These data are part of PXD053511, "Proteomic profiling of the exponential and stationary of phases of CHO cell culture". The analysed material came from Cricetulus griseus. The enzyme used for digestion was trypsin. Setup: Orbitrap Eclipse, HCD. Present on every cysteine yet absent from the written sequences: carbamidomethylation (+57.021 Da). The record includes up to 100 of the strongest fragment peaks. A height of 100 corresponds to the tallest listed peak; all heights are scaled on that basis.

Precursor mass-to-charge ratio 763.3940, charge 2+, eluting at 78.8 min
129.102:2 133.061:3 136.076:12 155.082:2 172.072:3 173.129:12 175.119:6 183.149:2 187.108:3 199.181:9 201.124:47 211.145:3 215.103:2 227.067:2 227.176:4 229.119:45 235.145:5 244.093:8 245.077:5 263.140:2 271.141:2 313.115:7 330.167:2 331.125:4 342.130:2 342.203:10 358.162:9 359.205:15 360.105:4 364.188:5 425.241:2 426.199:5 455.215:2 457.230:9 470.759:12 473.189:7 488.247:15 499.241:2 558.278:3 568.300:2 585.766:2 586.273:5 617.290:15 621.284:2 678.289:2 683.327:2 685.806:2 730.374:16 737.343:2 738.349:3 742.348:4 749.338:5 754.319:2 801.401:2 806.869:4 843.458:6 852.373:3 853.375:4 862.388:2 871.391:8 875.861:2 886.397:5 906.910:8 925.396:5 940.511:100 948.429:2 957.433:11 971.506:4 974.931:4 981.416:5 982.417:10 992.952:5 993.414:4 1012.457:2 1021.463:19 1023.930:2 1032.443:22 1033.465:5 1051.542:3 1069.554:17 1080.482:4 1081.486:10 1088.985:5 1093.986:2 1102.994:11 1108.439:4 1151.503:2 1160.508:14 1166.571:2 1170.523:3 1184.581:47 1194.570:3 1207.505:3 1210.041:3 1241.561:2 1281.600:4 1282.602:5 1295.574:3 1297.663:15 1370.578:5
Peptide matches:
- DIIDEPILEEPSR: 0.99
Calculated mass: 1524.7672 Da; Explained intensity: 56%; Neutral mass: 1524.773 Da; Residues the ladder does not order: D1-I2, P11-S12
Peak annotations: 940.511 (y8); 1184.581 (y10); 201.124 (a2); 229.119 (b2); 1069.554 (y9); 730.374 (y6); 1297.663 (y11); 488.247 (y4); 359.205 (y3); 617.290 (y5); 470.759 (y8^2); 342.203 (b3); 457.230 (b4); 199.181 (internal II-28); 358.162 (internal IDE); 175.119 (y1); 843.458 (y7); 245.077 (internal DE); 586.273 (b5); 227.176 (internal II); 211.145 (internal PI); 1051.542 (y9-18); 558.278 (a5); 1166.571 (y10-18); 183.149 (internal PI-28); 342.130 (internal DEP); 455.215 (internal IDEP); 227.067 (internal DE-18); 683.327 (b6)
Probably co-isolated: DQSLVEDMNSMVR (2+, m/z 762.35): 244.093 (b2); 331.125 (b3); 737.343 (y6); 852.373 (y7); 981.416 (y8); 1080.482 (y9)